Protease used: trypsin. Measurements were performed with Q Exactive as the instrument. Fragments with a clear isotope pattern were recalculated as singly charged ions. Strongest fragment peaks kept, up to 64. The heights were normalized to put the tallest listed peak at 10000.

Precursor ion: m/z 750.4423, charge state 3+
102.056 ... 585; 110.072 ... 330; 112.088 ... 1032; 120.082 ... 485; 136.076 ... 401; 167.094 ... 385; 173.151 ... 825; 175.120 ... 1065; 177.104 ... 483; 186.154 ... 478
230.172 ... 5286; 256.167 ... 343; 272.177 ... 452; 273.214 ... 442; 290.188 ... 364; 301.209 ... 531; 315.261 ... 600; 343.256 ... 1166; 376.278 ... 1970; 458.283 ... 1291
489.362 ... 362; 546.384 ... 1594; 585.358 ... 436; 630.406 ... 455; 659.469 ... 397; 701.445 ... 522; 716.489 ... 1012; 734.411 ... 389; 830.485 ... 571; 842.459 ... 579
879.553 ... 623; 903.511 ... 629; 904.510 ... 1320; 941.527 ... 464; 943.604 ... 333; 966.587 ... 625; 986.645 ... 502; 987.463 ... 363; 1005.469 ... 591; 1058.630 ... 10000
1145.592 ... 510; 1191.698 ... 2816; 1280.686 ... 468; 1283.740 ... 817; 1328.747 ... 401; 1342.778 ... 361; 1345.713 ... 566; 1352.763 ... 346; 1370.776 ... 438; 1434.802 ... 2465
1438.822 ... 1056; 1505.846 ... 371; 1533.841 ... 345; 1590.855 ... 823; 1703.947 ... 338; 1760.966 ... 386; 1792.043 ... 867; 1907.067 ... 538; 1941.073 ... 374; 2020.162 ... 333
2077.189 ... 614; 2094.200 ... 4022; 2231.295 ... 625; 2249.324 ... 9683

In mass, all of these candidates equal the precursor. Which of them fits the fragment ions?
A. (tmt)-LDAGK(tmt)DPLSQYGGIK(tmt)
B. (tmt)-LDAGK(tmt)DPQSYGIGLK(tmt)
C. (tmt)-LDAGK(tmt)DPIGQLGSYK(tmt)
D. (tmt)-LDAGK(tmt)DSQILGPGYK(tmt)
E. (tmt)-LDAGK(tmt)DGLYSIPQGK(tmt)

B

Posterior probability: 99%
Assignments: b6 (1058.630), p (2249.324), whole tag (230.172), y9 (1191.698), y1 (376.278), y3 (546.384), b2 (458.283), b1 (343.256), y5 (716.489), y13 (1792.043), b11 (1590.855), b8 (1283.740), y7 (966.587), y6 (879.553), a1 (315.261), y14 (1907.067), b9 (1370.776), imm(Y) (136.076), y4 (659.469), b13 (1760.966), a10 (1505.846), y2 (489.362), a9 (1342.778), b9-H2O (1352.763), b10 (1533.841), b12 (1703.947), b5 (943.604)